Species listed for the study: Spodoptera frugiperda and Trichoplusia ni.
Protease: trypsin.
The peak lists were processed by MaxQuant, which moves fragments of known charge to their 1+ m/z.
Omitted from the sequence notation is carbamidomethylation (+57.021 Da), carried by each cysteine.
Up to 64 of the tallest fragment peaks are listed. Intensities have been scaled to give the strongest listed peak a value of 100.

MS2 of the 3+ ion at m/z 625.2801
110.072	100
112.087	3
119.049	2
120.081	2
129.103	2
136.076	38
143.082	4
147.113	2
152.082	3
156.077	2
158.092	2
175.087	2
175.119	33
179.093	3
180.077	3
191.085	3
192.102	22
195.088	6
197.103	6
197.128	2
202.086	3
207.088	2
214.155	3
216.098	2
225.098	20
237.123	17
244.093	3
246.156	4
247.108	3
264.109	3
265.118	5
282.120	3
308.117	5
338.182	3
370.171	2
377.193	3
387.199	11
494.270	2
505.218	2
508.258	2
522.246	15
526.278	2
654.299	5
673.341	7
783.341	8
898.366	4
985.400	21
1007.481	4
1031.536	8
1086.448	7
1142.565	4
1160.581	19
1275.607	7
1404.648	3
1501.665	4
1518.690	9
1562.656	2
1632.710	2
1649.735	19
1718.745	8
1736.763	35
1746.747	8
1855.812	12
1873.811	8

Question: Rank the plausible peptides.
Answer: HSMNEDENNIFRPDR (0.99)

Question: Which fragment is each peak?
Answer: 110.072 Imm-H, 1736.763 y(14), 175.119 y(1), 225.098 b(2), 1160.581 y(9), 1649.735 y(13), 387.199 y(3), 1518.690 y(12), 1031.536 y(8), 1718.745 y(14)-H2O, 673.341 y(5)-NH3, 1275.607 y(10), 197.103 a(2), 1142.565 y(9)-H2O, 1501.665 y(12)-NH3, 244.093 internal-NE, 1404.648 y(11), 112.087 Imm-R-NH3, 526.278 y(4)-NH3, 207.088 b(2)-H2O, 158.092 y(1)-NH3, 120.081 Imm-F, 370.171 y(3)-NH3, 216.098 internal-NE-CO, 1632.710 y(13)-NH3

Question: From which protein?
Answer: NOL1/NOP2/Sun domain family member 4 (LOC118272205, A0A9R0DLN6, Spodoptera frugiperda), residues 389 to 403; the same sequence is also encoded elsewhere (other genes: 1).

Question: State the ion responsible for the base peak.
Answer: It is Imm-H at m/z 110.072: the immonium ion of histidine.

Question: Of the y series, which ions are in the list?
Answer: y1, y3, y8, y9, y10, y11, y12, y13 and y14.

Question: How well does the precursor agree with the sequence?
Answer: The calculated m/z equals 625.2797; accordingly, the error equals +0.6 ppm.